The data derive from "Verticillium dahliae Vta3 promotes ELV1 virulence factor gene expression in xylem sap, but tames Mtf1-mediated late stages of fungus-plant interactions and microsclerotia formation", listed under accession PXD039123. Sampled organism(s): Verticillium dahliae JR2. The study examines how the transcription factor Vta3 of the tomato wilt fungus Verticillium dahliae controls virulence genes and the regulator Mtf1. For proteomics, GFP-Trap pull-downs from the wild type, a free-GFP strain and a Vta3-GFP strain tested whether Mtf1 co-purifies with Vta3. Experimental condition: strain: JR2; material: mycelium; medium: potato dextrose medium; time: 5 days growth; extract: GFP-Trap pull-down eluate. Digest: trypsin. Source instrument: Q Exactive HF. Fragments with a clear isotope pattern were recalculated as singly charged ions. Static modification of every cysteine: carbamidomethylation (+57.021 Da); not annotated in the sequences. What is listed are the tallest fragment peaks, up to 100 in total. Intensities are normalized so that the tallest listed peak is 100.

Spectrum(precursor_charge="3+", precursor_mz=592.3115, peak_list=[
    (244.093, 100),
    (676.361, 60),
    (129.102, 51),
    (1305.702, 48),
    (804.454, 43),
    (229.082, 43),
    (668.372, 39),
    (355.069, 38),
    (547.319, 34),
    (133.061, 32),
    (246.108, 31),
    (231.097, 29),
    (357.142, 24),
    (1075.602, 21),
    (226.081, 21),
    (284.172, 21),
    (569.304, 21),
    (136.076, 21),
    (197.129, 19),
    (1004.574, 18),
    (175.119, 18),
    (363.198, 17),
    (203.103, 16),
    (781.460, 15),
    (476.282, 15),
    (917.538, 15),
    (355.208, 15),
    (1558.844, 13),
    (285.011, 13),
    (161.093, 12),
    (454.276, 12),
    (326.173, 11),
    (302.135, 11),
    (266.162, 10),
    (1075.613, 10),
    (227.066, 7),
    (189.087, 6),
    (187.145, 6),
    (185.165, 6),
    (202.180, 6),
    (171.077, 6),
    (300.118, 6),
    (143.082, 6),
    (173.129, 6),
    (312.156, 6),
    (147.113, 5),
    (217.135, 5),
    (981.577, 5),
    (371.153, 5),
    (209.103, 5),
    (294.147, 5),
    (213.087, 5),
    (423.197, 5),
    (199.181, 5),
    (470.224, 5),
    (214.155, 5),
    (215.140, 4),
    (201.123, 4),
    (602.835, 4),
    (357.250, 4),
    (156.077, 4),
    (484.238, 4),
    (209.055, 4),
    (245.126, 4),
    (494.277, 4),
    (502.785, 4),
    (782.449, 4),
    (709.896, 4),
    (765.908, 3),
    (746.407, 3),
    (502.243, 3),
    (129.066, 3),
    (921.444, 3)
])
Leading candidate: [+42.0106]-ADQITEASLKEALTSR
Probability: 99%
PTMs: acetylation on the N-terminus
Formula: C74H127N21O29
Share of listed intensity explained: 35%
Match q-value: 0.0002
Source protein: BolA domain-containing protein (BJF96_g4985, A0A2J8DL94)
Stretches of unproven order: A1-D2, T14-S15
Annotated peaks: 175.119: y(1), 229.082: b(2), 245.126: y(2)-NH3, 302.135: internal-TEA, 357.142: b(3), 363.198: y(3), 470.224: b(4), 476.282: y(4), 494.277: y(9)-NH3++, 502.785: y(9)++, 547.319: y(5), 602.835: y(11)++, 676.361: y(6), 709.896: y(13)++, 804.454: y(7), 917.538: y(8), 1004.574: y(9), 1075.613: y(10), 1305.702: y(12)